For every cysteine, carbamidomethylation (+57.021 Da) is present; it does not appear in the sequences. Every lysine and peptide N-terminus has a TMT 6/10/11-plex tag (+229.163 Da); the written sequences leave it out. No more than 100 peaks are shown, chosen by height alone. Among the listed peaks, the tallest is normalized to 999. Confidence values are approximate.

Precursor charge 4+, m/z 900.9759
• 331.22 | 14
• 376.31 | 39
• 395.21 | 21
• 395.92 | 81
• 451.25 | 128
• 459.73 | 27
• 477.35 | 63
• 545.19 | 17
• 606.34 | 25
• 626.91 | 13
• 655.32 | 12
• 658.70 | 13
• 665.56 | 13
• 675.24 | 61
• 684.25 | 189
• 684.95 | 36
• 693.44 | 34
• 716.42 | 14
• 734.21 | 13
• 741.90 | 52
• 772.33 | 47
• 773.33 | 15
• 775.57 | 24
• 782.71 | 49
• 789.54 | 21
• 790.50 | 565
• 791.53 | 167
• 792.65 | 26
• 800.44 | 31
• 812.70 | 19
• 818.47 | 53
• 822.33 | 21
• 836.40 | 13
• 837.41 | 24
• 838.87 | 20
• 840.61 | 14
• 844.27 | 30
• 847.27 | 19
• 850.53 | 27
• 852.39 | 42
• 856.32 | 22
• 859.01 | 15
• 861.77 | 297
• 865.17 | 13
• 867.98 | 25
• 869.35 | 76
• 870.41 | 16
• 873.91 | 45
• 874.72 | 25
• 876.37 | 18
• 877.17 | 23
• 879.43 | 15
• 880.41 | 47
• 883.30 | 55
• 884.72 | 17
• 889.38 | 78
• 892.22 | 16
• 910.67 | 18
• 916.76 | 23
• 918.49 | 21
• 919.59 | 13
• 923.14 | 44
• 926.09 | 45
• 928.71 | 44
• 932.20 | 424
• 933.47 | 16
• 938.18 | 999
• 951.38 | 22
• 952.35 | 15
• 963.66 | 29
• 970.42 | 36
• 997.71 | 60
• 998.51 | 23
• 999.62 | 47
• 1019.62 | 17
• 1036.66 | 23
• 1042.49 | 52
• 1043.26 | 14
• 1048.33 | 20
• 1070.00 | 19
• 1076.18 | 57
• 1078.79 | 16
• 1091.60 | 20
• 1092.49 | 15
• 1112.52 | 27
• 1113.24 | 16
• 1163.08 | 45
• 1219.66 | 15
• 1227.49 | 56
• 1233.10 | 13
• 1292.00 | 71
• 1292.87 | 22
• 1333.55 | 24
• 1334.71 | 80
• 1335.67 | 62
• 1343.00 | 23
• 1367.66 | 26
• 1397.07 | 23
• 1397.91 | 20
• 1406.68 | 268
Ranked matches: {"KKPFM[Oxidation]LDEEGDTQTEETQPSETK": "secure, 99%"}
Modifications: oxidation on M5 | Chemical formula: C144[13C]16H258N32[15N]4O54S | Matched intensity: 53% | Bond coverage: 8 of 22 | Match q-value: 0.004 | Protein: Eukaryotic translation initiation factor 2 subunit 2 (EIF2S2, P20042) | Precursor neutral mass: 3599.874 Da | Order taken from the database: K1-D11, Q13-T17
Labelled peaks: 376.31 y1, 395.92 y5(2+), 477.35 y2, 606.34 y3, 693.44 y4, 790.50 y5, 791.53 y5+i, 861.77 b16(3+) or y13(2+), 916.76 a2, 918.49 y6, 919.59 y6+i, 932.20 b18-H2O(3+) or b18-NH3(3+), 938.18 b18(3+), 997.71 b11(2+), 1048.33 b12(2+), 1406.68 b18(2+)

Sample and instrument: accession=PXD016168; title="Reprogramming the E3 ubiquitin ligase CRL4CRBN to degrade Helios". The sample is from Homo sapiens. Sample conditions: run type: fraction series; strain: Jurkat; material: cells; health: T-cell acute lymphoblastic leukemia cell line; time: 4 hours; tmt channels: vehicle (DMSO) x3, ALV1 1 µM, ALV2 1 µM; fraction: 10. Proteins were cut into peptides with trypsin. Measured on Orbitrap Fusion Lumos (CID). MS2 resolution: low (0.5 m/z tolerance).